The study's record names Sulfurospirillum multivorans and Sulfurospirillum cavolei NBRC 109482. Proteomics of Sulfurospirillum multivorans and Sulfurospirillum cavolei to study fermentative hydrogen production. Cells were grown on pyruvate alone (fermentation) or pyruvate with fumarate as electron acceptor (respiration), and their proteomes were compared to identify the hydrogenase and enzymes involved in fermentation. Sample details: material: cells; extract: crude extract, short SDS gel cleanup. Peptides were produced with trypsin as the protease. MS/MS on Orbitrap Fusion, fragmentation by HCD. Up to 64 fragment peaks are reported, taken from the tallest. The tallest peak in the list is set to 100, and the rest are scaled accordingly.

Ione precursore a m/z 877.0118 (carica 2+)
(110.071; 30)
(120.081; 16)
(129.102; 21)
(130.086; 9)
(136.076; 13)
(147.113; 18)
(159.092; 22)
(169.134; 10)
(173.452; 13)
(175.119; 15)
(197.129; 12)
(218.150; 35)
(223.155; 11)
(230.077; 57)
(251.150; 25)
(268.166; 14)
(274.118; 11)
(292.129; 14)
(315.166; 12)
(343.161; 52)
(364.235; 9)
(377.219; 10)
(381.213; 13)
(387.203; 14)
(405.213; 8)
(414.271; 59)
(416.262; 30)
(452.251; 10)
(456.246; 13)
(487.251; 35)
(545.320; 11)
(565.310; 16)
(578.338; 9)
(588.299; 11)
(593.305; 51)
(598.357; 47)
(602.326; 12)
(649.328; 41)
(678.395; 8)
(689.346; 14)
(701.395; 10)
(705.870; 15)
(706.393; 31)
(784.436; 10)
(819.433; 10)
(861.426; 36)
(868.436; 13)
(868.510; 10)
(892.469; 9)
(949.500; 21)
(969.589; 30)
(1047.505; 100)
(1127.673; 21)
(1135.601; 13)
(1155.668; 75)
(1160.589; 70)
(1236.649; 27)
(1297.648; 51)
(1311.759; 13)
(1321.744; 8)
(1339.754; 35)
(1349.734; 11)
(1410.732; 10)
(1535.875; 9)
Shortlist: {"AGLFRPITLWPSPVAK": 0.90}
Modified residues: none
Chemical formula: C85H133N21O19
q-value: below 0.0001
Measured neutral mass: 1752.009 Da
Order not fixed by the main ion series: A1-R5, P6-L9, P11-S12, P13-V14
Labelled peaks:
  147.113 y_1
  218.150 y_2
  414.271 y_4
  598.357 y_6
  784.436 y_7
  545.320 b_5
  969.589 b_9
  1155.668 b_10
  578.338 b_10^2+
  1339.754 b_12
  1535.875 b_14
  129.102 y_1-H2O
  130.086 y_1-NH3
  1321.744 b_12-H2O
  1127.673 a_10
  1311.759 a_12
  268.166 PVA internal
  381.213 PSPV internal
  452.251 PSPVA internal
  120.081 immonium F
  159.092 immonium W
Probable second peptide in the scan: DNILHLWC[Carbamidomethyl]VADQIR (2+, m/z 876.95): y_1 175.119, b_2 230.077, b_3 343.161, y_3 416.262, b_4 456.246, b_5 593.305, y_5 602.326, y_6 701.395, b_6 706.393, y_7 861.426, b_7 892.469, y_8 1047.505, y_9 1160.589, y_10 1297.648, y_11 1410.732